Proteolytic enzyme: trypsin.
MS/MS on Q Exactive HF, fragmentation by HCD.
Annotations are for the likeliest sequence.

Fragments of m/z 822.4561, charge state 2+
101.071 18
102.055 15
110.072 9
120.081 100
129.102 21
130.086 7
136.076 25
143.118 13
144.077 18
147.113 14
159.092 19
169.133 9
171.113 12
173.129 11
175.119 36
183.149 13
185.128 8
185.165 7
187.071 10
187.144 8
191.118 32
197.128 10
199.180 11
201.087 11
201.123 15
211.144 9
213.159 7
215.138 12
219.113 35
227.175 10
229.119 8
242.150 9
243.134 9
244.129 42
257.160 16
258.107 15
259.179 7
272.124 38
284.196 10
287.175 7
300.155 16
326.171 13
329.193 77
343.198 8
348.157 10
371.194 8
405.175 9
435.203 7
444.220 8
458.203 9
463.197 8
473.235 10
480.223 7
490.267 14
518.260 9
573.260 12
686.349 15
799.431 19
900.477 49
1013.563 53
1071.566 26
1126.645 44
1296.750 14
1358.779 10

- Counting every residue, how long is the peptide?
  Number of residues: 15.

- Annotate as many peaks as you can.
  {"102.055": "Imm-E", "120.081": "Imm-F", "143.118": "internal GL-CO", "171.113": "internal GL", "175.119": "y1", "187.071": "internal EG", "187.144": "internal LT-CO", "191.118": "a2", "197.128": "internal LT-H2O", "199.180": "internal LL-CO", "201.087": "internal AE", "215.138": "internal LT", "219.113": "b2", "227.175": "internal LL", "243.134": "internal LE", "258.107": "internal AEG", "284.196": "internal GLL", "300.155": "internal EGL", "329.193": "y3", "348.157": "b3", "371.194": "internal AEGL", "405.175": "b4", "444.220": "y4", "490.267": "a5", "518.260": "b5", "573.260": "y5", "686.349": "y6", "799.431": "y7", "900.477": "y8", "1013.563": "y9", "1126.645": "y10", "1296.750": "y12"}

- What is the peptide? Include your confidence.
  * FAEGLLLTLLEDGPR (probable, 90%)